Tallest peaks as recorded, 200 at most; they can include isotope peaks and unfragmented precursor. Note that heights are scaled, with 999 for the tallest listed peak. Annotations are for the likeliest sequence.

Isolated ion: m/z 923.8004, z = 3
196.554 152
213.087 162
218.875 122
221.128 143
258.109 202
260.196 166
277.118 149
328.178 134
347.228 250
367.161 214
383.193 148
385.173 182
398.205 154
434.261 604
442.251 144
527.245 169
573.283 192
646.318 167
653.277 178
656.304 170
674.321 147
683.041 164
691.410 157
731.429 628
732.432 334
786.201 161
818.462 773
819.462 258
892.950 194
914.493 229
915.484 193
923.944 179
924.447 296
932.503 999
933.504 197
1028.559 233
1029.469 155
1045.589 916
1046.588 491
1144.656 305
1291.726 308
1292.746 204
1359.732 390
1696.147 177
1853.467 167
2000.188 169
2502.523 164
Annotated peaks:
| m/z | ion |
|---|---|
| 260.196 | y2 |
| 347.228 | y3 |
| 434.261 | y4 |
| 731.429 | y7 |
| 818.462 | y8 |
| 932.503 | y9 |
| 1045.589 | y10 |
| 1144.656 | y11 |
| 1291.726 | y12 |
| 573.283 | b6 |
| 914.493 | y9-18 |
| 915.484 | y9-17 |
| 1028.559 | y10-17 |
| 383.193 | b4-18 |
| 213.087 | int. DP |
| 258.109 | int. QE |
| 277.118 | int. EF |
| 385.173 | int. DPAT |
| 398.205 | int. PATQ |
| 527.245 | int. PATQE |
| 732.432 | y7 M+1 |
| 819.462 | y8 M+1 |
| 933.504 | y9 M+1 |
| 1046.588 | y10 M+1 |
Leading candidate: GLETTATYDPATQEFVLNSPTVSSIK, strong, 90%
Modifications: none | Theoretical neutral mass: 2768.3756 Da | Intensity explained: 67% | Bond coverage: 10 of 25 | Source protein: Acyl-coenzyme A oxidase (ACOX1, A0A671YGZ3) | Order taken from the database: G1-A6, T7-E14, P20-V22, I25-K26

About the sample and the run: Organism(s): Sparus aurata. Sample conditions: material: liver; trial: overcrowding; time: 54 days. The proteins had been digested by trypsin. Run on Q Exactive.